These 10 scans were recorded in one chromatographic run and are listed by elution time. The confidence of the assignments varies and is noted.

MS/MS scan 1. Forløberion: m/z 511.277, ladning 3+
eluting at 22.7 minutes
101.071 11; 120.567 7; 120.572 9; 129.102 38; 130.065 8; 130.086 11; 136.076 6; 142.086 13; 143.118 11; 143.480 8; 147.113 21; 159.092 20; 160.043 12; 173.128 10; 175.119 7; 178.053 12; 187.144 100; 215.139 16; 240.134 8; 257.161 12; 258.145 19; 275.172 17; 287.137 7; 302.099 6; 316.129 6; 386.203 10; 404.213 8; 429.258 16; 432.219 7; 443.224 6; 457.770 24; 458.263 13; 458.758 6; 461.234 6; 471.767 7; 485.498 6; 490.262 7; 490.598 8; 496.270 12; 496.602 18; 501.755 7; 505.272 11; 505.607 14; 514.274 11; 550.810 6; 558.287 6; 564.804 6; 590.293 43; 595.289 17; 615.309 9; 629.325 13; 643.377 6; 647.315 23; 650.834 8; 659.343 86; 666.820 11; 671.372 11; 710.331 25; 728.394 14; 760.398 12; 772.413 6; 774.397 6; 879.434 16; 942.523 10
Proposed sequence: TIKK[Carbamidomethyl]DEGIWEQK
Certainty: tentative, 40%
Other possibilities: TIKKD[Carbamidomethyl]EGIWEQK (speculative, 15%); TIK[Carbamidomethyl]KDEGIWEQK (speculative, 15%)
Too few site-determining ions to place the modification firmly.
Observed mass: 1530.809 Da
Peak annotations under the best match: 187.144: a2, 659.343: y10^2, 590.293: y4, 129.102: y1-H2O, 147.113: y1, 159.092: Imm-W, 258.145: y2-NH3, 275.172: y2, 215.139: b2, 505.607: precursor-H2O^3 iso1, 629.325: b10^2, 760.398: y6, 257.161: y2-H2O, 505.272: precursor-H2O^3, 101.071: Imm-Q, 130.086: y1-NH3, 942.523: b8, 386.203: y3-H2O, 650.834: y10-NH3^2, 404.213: y3, 471.767: b8^2, 287.137: y4-NH3^2, 564.804: b9^2, 772.413: b6, 316.129: internal WE, 558.287: internal KK[Carbamidomethyl]DE, 643.377: b5, 302.099: internal DEG

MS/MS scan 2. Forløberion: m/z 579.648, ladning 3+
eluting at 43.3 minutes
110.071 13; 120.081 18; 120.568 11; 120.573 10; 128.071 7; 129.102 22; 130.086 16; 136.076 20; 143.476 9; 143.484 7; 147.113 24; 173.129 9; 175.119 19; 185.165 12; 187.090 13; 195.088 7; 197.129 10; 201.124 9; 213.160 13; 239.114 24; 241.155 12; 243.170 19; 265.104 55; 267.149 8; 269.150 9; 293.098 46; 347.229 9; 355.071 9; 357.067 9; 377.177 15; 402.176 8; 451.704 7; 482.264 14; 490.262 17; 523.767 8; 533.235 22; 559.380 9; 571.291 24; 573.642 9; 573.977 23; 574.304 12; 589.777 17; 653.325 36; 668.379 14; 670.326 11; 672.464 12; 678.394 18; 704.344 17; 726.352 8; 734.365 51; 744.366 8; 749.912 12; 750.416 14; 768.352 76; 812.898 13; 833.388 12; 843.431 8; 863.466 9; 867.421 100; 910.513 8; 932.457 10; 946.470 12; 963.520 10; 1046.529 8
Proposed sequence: not identified
Observed mass: 1735.922 Da

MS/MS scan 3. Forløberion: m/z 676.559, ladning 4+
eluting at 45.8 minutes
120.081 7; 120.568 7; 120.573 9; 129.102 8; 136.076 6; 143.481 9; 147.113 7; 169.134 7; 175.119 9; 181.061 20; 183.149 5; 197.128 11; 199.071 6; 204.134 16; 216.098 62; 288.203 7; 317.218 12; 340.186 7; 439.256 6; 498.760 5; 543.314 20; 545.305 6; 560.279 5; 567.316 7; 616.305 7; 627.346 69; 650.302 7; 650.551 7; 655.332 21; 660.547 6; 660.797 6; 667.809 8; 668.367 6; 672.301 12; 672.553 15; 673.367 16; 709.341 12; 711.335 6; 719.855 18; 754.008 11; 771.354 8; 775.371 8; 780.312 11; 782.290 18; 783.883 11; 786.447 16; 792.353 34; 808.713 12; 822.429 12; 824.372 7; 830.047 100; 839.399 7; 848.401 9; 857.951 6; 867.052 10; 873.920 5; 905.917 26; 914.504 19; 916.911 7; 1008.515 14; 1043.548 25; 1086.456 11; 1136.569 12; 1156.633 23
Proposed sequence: SQLDENAIDEQESYRNM[Oxidation]VPEIGK + a sodium ion in place of a proton (+21.982 Da) (site open)
Certainty: good, 90%
Other possibilities: nothing close
Protein: Condensin complex subunit dpy-26 (dpy-26, G5EGE9); Taxon: Caenorhabditis elegans; Observed mass: 2702.207 Da
Peak annotations: 830.047: y21^3, 216.098: b2, 792.353: y20^3, 655.332: y11^2, 543.314: y5, 719.855: y12^2, 204.134: y2, 672.553: precursor-NH3^4 iso1, 317.218: y3, 672.301: precursor-NH3^4, 783.883: y13^2, 197.128: internal VP, 754.008: y19^3, 848.401: y14^2, 129.102: y1-H2O, 775.371: y13-NH3^2, 839.399: y14-H2O^2, 147.113: y1, 340.186: internal PEI, 916.911: y15^2, 169.134: internal VP-CO, 711.335: y12-NH3^2, 199.071: b2-NH3, 136.076: Imm-Y, 439.256: internal VPEI

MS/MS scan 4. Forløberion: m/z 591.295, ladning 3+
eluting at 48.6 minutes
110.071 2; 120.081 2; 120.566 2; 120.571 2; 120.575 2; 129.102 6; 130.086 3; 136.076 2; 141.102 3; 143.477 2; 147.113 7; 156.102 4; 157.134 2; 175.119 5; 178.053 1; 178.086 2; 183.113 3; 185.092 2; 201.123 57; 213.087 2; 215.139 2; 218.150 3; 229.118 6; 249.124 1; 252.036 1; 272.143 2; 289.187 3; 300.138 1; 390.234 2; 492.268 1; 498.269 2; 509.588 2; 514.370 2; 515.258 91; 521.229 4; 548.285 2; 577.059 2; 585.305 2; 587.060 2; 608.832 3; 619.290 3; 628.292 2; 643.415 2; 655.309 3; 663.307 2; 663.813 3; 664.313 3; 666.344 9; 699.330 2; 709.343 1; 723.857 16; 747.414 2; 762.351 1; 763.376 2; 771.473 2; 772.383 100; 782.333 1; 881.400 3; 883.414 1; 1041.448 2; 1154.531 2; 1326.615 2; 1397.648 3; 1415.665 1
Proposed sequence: DIPDDEIE[Carbamidomethyl]REITAAK
Certainty: speculative, 25%
Other possibilities: DIPDDEIERE[Carbamidomethyl]ITAAK (speculative, 25%); DIPDDE[Carbamidomethyl]IEREITAAK (speculative, 20%)
Too few site-determining ions to place the modification firmly.
Observed mass: 1770.863 Da
Peak annotations under the best match: 772.383: y13^2, 515.258: y13^3, 201.123: a2, 723.857: y12^2, 666.344: y11^2, 147.113: y1, 129.102: y1-H2O, 229.118: b2, 218.150: y2, 130.086: y1-NH3, 608.832: y10^2, 289.187: y3, 185.092: internal PD-CO, 213.087: internal PD, 763.376: y13-H2O^2, 390.234: y4, 215.139: internal IT

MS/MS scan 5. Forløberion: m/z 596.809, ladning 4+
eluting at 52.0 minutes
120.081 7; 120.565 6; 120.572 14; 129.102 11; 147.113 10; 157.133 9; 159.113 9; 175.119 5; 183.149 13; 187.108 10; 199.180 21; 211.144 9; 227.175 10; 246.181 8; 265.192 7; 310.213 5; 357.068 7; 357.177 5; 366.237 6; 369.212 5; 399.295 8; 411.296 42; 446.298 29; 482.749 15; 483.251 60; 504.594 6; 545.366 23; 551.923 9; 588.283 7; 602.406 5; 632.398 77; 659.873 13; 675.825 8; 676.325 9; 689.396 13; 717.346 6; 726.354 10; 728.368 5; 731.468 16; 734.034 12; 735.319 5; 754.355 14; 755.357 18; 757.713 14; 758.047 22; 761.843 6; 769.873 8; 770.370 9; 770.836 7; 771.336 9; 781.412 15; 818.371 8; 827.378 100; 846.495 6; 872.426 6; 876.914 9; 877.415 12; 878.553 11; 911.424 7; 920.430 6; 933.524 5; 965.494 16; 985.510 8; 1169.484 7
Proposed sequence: [Carbamidomethyl]-IADKNADDRFFTSDVSVSLVK
Certainty: tentative, 50%
Other possibilities: IAD[Carbamidomethyl]KNADDRFFTSDVSVSLVK (speculative, 10%); IADKNADD[Carbamidomethyl]RFFTSDVSVSLVK (speculative, 5%); IADK[Carbamidomethyl]NADDRFFTSDVSVSLVK (speculative, 5%)
Too few site-determining ions to place the modification firmly.
Observed mass: 2383.207 Da
Peak annotations under the best match: 827.378: b14^2, 632.398: y6, 446.298: y4, 545.366: y5, 731.468: y7, 877.415: b15^2 iso1, 129.102: y1-H2O, 726.354: b12^2, 147.113: y1, 187.108: internal VS, 876.914: b15^2, 676.325: b11^2 iso1, 770.370: b13^2 iso1, 159.113: internal VS-CO, 551.923: b14^3, 246.181: y2, 769.873: b13^2, 675.825: b11^2, 818.371: b14-H2O^2, 120.081: Imm-F, 911.424: b16-H2O^2, 846.495: y8, 920.430: b16^2, 366.237: y7^2, 717.346: b12-H2O^2, 357.177: b3, 933.524: y9

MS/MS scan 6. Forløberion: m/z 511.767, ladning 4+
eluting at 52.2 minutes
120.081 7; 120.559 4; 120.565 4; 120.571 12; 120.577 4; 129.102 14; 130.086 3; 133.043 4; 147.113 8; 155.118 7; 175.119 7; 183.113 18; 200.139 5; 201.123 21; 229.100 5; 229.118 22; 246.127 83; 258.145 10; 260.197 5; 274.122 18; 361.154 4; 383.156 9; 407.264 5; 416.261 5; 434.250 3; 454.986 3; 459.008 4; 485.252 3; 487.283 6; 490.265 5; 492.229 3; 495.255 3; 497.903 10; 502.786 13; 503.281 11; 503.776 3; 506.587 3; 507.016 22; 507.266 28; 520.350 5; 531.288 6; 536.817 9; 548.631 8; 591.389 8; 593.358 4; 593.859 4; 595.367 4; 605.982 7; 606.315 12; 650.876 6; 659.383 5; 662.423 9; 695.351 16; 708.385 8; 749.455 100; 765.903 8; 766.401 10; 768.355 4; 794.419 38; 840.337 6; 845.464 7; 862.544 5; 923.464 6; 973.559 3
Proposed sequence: none found
Observed mass: 2043.039 Da

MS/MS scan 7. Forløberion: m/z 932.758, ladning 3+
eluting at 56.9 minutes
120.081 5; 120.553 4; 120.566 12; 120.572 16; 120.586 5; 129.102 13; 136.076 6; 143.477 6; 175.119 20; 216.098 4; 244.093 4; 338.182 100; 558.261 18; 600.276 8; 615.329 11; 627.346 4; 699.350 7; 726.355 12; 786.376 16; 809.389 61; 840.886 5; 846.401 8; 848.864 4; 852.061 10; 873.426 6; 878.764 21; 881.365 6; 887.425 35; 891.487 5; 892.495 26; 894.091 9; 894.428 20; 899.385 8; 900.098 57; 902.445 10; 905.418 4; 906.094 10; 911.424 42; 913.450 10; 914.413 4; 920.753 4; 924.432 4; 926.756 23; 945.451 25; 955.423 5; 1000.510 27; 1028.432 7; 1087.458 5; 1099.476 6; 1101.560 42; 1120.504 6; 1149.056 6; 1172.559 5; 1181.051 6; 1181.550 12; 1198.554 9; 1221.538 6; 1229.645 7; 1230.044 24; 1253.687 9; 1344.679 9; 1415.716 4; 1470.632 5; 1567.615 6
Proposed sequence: NETGRPAT[Phospho]PTM[Oxidation]EADKTLTSVFDYR
Certainty: firm, 99%
Other possibilities: nothing close
Bond coverage: 16 of 23; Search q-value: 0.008; Protein: Condensin complex subunit dpy-26 (dpy-26, G5EGE9); Taxon: Caenorhabditis elegans; Observed mass: 2795.252 Da; Order not fixed by the main ion series: N1-E2, T3-R5, P6-A7, P9-T10, M11-E12, F21-D22
Peak annotations: 338.182: y2, 809.389: b8-H3PO4, 900.098: precursor-H3PO4^3, 1101.560: y9, 911.424: precursor-CH4SO^3, 887.425: y7, 1000.510: y8, 945.451: y16^2, 1230.044: b22^2, 926.756: precursor-H2O^3, 175.119: y1, 558.261: b5, 786.376: y6, 726.355: b7, 1181.550: b22-H3PO4^2 iso1, 615.329: y10^2, 913.450: y16-CH4SO^2, 1344.679: y11, 846.401: y14^2, 600.276: y4, 1229.645: y10, 699.350: y5, 1567.615: b14, 1149.056: y20-H3PO4^2, 1181.051: b22-H3PO4^2, 1221.538: b22-NH3^2, 136.076: Imm-Y, 1087.458: b10-H2O, 955.423: b17^2, 120.081: Imm-F, 216.098: a2, 244.093: b2, 1415.716: y12

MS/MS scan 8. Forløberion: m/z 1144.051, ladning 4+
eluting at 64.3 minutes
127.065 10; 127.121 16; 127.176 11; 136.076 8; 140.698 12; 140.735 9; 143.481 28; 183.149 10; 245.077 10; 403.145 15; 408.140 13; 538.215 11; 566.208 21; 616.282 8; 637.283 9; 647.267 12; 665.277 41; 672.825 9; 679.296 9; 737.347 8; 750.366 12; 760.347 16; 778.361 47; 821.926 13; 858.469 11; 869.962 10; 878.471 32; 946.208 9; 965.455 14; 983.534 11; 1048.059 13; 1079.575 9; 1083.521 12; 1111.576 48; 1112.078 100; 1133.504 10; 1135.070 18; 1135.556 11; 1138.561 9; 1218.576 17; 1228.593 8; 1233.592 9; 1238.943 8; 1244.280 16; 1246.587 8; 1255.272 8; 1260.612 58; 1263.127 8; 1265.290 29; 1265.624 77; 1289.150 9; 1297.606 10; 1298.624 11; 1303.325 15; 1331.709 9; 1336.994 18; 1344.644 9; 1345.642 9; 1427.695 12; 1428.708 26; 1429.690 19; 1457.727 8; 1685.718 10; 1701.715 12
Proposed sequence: ASDEYVLPPLEANDLDEHLIGKLPIEPNEM[Dioxidation]DQTLANM[Oxidation]FDK
Certainty: speculative, 30%
Other possibilities: nothing close
Observed mass: 4572.175 Da
Peak annotations: 778.361: b7, 665.277: b6, 566.208: b5, 760.347: b7-H2O, 403.145: b4, 1083.521: y9, 647.267: b6-H2O, 1701.715: y14, 750.366: a7, 538.215: a5, 637.283: a6, 1233.592: y32^3, 136.076: Imm-Y

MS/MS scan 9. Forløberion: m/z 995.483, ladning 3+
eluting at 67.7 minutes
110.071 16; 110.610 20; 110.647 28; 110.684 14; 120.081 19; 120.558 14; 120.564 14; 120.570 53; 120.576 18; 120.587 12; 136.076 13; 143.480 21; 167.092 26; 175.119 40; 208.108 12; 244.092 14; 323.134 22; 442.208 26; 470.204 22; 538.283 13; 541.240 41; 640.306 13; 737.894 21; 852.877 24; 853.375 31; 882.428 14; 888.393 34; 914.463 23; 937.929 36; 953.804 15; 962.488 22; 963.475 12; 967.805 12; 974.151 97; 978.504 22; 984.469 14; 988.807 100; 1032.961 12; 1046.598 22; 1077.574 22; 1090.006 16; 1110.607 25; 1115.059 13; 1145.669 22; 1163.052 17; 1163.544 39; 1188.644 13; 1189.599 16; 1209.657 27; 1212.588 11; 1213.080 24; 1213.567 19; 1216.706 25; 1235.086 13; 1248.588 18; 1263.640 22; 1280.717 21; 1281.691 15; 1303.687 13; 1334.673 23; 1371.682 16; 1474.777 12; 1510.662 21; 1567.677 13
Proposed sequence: NESGEDHSVDVELVH[Carbamidomethyl]AVSM[Oxidation]FVILTQR
Certainty: tentative, 40%
Other possibilities: nothing close
Observed mass: 2983.427 Da
Peak annotations: 974.151: precursor-CH4SO^3, 175.119: y1, 937.929: b17^2, 888.393: b16^2, 853.375: b15^2 iso1, 1209.657: y10, 1216.706: y11-CH4SO, 852.877: b15^2, 1145.669: y10-CH4SO, 1046.598: y9-CH4SO, 737.894: y12^2, 1510.662: b14, 120.081: Imm-F, 110.071: Imm-H, 244.092: b2, 1474.777: y12

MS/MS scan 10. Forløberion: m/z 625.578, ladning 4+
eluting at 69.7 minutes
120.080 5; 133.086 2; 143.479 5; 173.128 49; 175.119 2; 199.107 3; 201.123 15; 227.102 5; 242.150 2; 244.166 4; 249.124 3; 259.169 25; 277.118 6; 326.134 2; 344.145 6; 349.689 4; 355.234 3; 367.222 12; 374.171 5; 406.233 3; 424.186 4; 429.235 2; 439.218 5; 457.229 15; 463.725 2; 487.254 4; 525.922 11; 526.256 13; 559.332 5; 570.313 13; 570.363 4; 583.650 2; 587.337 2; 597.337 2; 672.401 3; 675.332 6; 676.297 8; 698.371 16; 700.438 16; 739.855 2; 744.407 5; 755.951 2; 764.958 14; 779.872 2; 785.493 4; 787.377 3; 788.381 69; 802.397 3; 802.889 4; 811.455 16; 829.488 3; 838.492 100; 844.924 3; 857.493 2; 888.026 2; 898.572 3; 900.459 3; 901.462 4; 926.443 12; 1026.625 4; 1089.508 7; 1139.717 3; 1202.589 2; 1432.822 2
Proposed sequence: [Delta:H(2)C(2)]-TDTIIQLLPEFLYHLSNGNER
Certainty: good, 85%
Other possibilities: nothing close
Bond coverage: 13 of 20; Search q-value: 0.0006; Protein: Condensin complex subunit 1 (dpy-28, Q9U2M1); Taxon: Caenorhabditis elegans; Observed mass: 2498.283 Da; Order not fixed by the main ion series: T1-T3, H14-L15, S16-E20
Peak annotations: 788.381: y13^2, 698.371: b6, 811.455: b7, 457.229: b4, 570.313: b5, 526.256: y13^3 iso1, 926.443: y8, 525.922: y13^3, 676.297: y6, 1089.508: y9, 344.145: b3, 675.332: y11^2, 374.171: internal PEF, 439.218: b4-H2O, 120.080: Imm-F, 901.462: y15^2, 487.254: internal LPEF, 787.377: internal PEFLYH, 844.924: y14^2, 355.234: internal IIQ, 1202.589: y10, 739.855: y12^2, 175.119: y1, 326.134: b3-H2O, 429.235: a4, 779.872: y13-NH3^2, 463.725: y8^2

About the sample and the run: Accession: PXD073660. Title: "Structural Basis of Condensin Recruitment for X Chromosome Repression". The sample material stems from Caenorhabditis elegans. Recombinant proteins cross-linked with 0.5 mM BS3, cross-linked bands excised from SDS-PAGE, in-gel trypsin digest; Vanquish Neo with 50 cm µPAC Neo column, 60 min gradient; Orbitrap Ascend DDA, stepped HCD. Conditions of this sample: treatment: BS3 cross-linking; dose: 0.5 mM BS3; extract: in-gel trypsin digest of cross-linked bands. Proteolysis was carried out with trypsin. Instrument for these spectra: Orbitrap Ascend.